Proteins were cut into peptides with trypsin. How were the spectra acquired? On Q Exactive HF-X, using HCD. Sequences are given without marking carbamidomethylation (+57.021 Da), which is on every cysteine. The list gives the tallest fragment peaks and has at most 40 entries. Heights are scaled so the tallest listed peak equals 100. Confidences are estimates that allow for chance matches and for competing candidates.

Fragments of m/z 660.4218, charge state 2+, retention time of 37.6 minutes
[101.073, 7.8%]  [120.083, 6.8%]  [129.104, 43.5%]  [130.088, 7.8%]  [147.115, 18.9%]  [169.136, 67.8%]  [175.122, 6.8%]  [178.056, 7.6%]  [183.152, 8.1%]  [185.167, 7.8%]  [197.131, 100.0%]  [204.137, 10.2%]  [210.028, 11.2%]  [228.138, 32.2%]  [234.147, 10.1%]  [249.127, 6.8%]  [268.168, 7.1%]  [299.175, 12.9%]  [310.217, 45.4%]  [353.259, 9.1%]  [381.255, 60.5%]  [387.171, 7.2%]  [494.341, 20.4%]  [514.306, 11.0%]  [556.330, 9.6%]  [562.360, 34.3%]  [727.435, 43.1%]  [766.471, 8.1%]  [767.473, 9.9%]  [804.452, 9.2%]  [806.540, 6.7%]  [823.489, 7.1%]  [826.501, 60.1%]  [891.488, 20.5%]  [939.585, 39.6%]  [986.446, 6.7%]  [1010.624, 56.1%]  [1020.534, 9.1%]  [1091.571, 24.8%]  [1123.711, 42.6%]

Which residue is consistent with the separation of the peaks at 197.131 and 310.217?
The peaks are 113.086 apart, matching leucine or isoleucine (L/I) with residue mass 113.084.

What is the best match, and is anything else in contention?
1. PVIAIVGRPNVGK (0.99)

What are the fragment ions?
[(129.104, "y1-H2O"), (130.088, "y1-NH3"), (147.115, "y1"), (169.136, "a2"), (197.131, "b2"), (204.137, "y2"), (310.217, "b3"), (353.259, "a4"), (381.255, "b4"), (494.341, "b5"), (514.306, "y5"), (562.360, "y11^2+"), (727.435, "y7"), (806.540, "b8"), (826.501, "y8"), (939.585, "y9"), (1010.624, "y10"), (1123.711, "y11")]

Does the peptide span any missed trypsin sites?
Missed cleavages: none.

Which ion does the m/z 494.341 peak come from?
Ion: b5. m/z: 494.341. Corresponds to the first 5 residues (PVIAI), charge 1+.